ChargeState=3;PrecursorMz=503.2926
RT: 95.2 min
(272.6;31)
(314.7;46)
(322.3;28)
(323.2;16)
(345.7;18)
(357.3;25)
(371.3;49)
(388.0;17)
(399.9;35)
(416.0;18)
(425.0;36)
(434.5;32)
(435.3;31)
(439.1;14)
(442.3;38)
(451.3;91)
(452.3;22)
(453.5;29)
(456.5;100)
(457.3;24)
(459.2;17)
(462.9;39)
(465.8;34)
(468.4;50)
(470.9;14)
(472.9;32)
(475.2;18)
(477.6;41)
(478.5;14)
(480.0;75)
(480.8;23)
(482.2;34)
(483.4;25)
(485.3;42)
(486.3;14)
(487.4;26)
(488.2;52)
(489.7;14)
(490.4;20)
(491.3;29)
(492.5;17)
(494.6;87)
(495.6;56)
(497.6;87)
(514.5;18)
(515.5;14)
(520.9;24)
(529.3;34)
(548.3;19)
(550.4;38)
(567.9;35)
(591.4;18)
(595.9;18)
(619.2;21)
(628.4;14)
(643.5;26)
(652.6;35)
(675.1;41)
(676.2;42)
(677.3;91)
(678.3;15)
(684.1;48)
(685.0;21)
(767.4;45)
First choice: [TMTpro]-HWLGC[Carbamidomethyl]VK[TMTpro]
Match confidence: 0.99
Lower-ranked matches: n/a
Modified residues: a TMTpro tag on the N-terminus, carbamidomethylation on C5 and a TMTpro tag on K7 | Precursor error: -4.4 ppm | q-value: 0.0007 | Organism: Homo sapiens | Observed mass: 1506.856 Da | Stretches of unproven order: none
Assignments: 451.3 -> y1, 497.6 -> precursor-18(3+), 480.0 -> b5(2+), 371.3 -> b3(2+), 314.7 -> b2(2+), 767.4 -> y4, 442.3 -> b1, 550.4 -> y2, 399.9 -> b4(2+), 529.3 -> b6(2+), 452.3 -> y1+i, 628.4 -> b2

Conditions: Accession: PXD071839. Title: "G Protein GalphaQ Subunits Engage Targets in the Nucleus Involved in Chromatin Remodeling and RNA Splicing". Sample origin: Homo sapiens. Conditions of this sample: strain: HEK293A; material: cells; extract: streptavidin pulldown of biotinylated proteins; multiplexed conditions: Galphaq(Q209L)-TurboID, Galphaq(wild type)-TurboID, TurboID-CaaX control. Proteins were cut into peptides with trypsin. MS/MS on Orbitrap Fusion, fragmentation by CID. MS2 resolution: low (0.5 m/z tolerance).